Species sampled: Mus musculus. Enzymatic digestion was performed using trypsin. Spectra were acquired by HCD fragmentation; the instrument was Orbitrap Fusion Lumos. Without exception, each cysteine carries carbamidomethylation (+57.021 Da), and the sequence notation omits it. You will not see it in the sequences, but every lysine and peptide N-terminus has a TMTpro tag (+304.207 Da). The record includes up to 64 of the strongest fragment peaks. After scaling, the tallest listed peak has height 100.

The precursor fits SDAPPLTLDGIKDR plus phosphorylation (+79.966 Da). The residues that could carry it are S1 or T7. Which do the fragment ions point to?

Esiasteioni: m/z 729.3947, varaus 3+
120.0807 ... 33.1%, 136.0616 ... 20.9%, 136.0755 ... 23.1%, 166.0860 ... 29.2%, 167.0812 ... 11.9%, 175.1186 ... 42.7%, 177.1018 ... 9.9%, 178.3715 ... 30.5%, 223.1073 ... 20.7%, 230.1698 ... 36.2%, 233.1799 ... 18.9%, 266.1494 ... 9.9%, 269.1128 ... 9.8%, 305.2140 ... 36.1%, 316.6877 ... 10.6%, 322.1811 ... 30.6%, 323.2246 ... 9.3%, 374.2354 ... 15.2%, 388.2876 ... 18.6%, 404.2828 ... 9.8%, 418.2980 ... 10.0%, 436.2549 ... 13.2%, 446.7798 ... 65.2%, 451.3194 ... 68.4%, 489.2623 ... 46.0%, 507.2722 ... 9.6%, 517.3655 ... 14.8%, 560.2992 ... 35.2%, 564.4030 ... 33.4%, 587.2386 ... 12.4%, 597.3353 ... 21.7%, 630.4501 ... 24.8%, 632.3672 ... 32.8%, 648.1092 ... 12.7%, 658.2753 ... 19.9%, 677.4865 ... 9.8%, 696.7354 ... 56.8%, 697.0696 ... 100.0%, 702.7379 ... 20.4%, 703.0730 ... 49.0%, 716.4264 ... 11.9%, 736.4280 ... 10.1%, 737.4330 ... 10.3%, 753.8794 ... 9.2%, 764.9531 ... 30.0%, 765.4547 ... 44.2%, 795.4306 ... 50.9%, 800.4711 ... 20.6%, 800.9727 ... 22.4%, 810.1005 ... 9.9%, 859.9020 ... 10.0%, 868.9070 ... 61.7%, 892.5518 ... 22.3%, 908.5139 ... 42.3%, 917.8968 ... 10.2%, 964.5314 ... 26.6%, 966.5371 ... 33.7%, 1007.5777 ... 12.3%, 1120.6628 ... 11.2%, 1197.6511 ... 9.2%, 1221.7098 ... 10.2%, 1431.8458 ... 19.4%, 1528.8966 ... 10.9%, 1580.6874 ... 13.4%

Localized to S1: S[Phospho]DAPPLTLDGIKDR. For b3 at 658.2753, y11²⁺ at 764.9531 and y12²⁺ at 800.4711, S1 gives a match and placement on T7 gives none.

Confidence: confident, 99%
Identified fragments:
y1	175.1186
internal APP	266.1494
tag ion	305.2140
y5²⁺	446.7798
b2-H3PO4	489.2623
b3-H3PO4	560.2992
b2	587.2386
b3	658.2753
parent-H3PO4³⁺	696.7354
parent-H3PO4³⁺ M+1	697.0696
y10²⁺	716.4264
y11²⁺	764.9531
y11²⁺ M+1	765.4547
y12²⁺	800.4711
y12²⁺ M+1	800.9727
y5	892.5518
y6	1007.5777
y7	1120.6628
y8	1221.7098
y10	1431.8458
y11	1528.8966